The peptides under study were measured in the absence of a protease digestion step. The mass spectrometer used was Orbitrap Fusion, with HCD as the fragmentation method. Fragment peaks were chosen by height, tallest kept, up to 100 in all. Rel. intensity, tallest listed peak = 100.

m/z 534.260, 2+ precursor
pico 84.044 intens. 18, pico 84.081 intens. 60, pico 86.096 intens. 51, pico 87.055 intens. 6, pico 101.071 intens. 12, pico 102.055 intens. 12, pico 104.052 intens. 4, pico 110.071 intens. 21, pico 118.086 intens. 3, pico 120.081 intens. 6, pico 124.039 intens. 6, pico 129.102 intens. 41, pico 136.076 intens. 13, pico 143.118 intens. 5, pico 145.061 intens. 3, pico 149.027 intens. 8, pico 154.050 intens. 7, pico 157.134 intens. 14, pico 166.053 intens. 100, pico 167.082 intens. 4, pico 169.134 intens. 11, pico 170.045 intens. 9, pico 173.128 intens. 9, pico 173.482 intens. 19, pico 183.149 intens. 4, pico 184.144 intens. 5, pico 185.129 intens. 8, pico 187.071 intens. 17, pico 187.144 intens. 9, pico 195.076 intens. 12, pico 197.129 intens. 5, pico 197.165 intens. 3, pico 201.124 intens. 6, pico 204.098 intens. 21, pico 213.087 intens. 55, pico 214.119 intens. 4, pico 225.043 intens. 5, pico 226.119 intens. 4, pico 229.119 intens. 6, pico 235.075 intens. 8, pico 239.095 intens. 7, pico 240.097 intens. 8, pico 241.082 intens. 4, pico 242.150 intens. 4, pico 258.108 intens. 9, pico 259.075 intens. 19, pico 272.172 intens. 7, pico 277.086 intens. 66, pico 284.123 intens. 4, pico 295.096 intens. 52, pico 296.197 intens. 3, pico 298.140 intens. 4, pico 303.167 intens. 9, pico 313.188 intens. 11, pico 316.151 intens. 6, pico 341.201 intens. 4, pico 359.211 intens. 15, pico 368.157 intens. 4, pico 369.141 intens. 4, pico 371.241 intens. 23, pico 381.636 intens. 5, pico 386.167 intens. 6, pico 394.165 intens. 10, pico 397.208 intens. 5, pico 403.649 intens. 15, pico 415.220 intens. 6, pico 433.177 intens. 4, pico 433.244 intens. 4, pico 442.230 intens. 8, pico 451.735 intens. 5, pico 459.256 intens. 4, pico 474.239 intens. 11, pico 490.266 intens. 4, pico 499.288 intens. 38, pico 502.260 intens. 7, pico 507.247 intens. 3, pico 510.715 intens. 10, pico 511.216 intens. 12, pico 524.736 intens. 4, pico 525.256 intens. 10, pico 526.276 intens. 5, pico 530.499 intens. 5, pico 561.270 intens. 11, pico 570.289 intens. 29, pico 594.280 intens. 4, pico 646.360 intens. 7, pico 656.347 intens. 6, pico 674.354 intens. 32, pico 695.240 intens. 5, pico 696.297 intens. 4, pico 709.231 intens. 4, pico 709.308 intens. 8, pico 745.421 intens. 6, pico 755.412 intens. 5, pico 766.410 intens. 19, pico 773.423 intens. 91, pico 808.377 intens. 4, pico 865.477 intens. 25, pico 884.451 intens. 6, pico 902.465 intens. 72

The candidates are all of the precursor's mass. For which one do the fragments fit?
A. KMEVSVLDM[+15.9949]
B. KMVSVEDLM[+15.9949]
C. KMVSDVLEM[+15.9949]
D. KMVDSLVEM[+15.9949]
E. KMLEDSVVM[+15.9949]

The answer is D.

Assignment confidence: near certain
Marked peaks:
| m/z | ion |
|---|---|
| 84.044 | E-H2O immonium |
| 84.081 | K-NH3 immonium |
| 86.096 | L/I immonium |
| 102.055 | E immonium |
| 104.052 | M immonium |
| 166.053 | y1 |
| 173.128 | internal-SL-CO |
| 201.124 | internal-SL |
| 229.119 | internal-VE |
| 277.086 | y2-H2O |
| 295.096 | y2 |
| 298.140 | internal-DSL-H2O |
| 316.151 | internal-DSL |
| 341.201 | b3-H2O |
| 359.211 | b3 |
| 394.165 | y3 |
| 415.220 | internal-VDSL |
| 433.177 | internal-MVDS |
| 451.735 | b8++ |
| 474.239 | b4 |
| 502.260 | parent-CH4SO++ |
| 507.247 | y4 |
| 525.256 | parent-H2O++ |
| 561.270 | b5 |
| 594.280 | y5 |
| 646.360 | a6 |
| 656.347 | b6-H2O |
| 674.354 | b6 |
| 709.308 | y6 |
| 755.412 | b7-H2O |
| 773.423 | b7 |
| 808.377 | y7 |
| 884.451 | b8-H2O |
| 902.465 | b8 |